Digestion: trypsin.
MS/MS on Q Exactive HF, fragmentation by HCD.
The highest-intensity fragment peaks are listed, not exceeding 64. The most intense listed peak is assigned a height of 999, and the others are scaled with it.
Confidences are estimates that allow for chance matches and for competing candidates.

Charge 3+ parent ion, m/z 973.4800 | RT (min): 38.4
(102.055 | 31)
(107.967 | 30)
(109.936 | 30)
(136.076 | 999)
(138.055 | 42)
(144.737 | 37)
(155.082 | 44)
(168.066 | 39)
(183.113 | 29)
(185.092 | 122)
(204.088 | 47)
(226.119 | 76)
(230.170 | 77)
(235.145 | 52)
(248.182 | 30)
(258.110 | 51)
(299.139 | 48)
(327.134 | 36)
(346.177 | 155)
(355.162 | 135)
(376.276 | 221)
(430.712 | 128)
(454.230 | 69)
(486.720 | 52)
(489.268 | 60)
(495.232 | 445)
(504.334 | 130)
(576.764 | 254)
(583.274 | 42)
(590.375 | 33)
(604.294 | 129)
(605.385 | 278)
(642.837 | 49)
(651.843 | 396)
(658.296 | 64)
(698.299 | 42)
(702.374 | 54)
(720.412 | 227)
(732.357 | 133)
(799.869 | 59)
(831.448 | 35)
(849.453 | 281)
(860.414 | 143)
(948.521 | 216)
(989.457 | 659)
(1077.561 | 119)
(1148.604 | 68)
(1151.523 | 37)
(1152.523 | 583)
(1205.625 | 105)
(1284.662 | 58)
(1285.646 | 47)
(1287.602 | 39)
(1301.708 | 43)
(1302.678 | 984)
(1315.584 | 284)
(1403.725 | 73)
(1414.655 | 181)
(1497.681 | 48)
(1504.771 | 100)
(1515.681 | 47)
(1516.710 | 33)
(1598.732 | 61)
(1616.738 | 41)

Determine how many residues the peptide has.
21 amino acid residues.

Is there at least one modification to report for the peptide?
Yes, namely a TMT 6/10/11-plex tag on the N-terminus and a TMT 6/10/11-plex tag on K21.

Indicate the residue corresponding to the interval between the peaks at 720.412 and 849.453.
It works out to 129.041, which fits glutamate (E) (residue mass 129.043).

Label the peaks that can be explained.
y1 +K[TMT6plex] 376.276, y2 +Q 504.334, y3 +T 605.385, y4 +D 720.412, y5 +E 849.453, y6 +V 948.521, y7 +E 1077.561, y8 +A 1148.604, y9 +G 1205.625, y10 +P 1302.678, y10(2+) 651.843, y11 +T 1403.725, y11(2+) 702.374, y12 +T 1504.771, b2 +[TMT6plex]-MQ 489.268, b3 +D 604.294, b4 +Q 732.357, b5 +Q 860.414, b6 +E 989.457, b7 +Y 1152.523, b8 +Y 1315.584, b9 +V 1414.655, b11 +TT 1616.738, y5-H2O 831.448, y10-H2O 1284.662, y10-NH3 1285.646, y10-H2O(2+) 642.837, b10-H2O 1497.681, b11-H2O 1598.732, PG internal 155.082, PGA internal 226.119, QE internal 258.110, YY-CO internal 299.139, YY internal 327.134, PGAE internal 355.162, PGAEV internal 454.230, PGAEVE internal 583.274, imm(E) 102.055, imm(Y) 136.076, tag ion 230.170

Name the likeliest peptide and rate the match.
[TMT6plex]-MQDQQEYYVTTPGAEVEDTQK[TMT6plex]
Reliability: confident